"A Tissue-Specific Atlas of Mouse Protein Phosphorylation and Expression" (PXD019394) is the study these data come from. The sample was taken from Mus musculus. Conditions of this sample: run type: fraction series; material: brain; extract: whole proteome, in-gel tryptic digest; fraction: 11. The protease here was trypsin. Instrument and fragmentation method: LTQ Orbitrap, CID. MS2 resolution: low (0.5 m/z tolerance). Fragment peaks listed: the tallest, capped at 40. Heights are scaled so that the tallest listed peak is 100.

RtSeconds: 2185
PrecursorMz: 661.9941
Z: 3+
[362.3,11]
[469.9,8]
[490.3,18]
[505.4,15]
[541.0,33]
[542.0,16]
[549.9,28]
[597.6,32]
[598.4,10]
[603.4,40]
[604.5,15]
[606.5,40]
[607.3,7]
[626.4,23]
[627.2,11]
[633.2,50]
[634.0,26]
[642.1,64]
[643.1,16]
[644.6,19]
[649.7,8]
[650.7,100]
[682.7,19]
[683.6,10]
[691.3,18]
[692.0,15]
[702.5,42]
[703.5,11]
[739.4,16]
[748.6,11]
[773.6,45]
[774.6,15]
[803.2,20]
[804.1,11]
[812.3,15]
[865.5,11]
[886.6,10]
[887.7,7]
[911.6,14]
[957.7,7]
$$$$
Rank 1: QYC[Carbamidomethyl]HTHEAALAVIQSQK [90%]
Modified residues: carbamidomethylation on C3
Chemical formula: C85H134N26O27S
Calculated monoisotopic mass: 1982.9632 Da
Error: -1.4 ppm
Explained intensity: 44%
Cleavages seen: 7 of 16
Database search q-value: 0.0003
Protein match: C-type lectin domain family 2 member L (Clec2l, P0C7M9)
Location: 123-139
Taxon: Mus musculus
Neutral mass: 1982.960 Da
Fragment matches: 362.3 (y3 +SQK), 490.3 (y4 +Q), 603.4 (y5 +I), 702.5 (y6 +V), 773.6 (y7 +A), 886.6 (y8 +L), 957.7 (y9 +A), 549.9 (b9^2), 606.5 (b10^2 +L), 642.1 (b11^2 +A), 691.3 (b12^2 +V), 812.3 (b14^2 +IQ), 604.5 (y5 13C), 703.5 (y6 13C), 774.6 (y7 13C), 887.7 (y8 13C)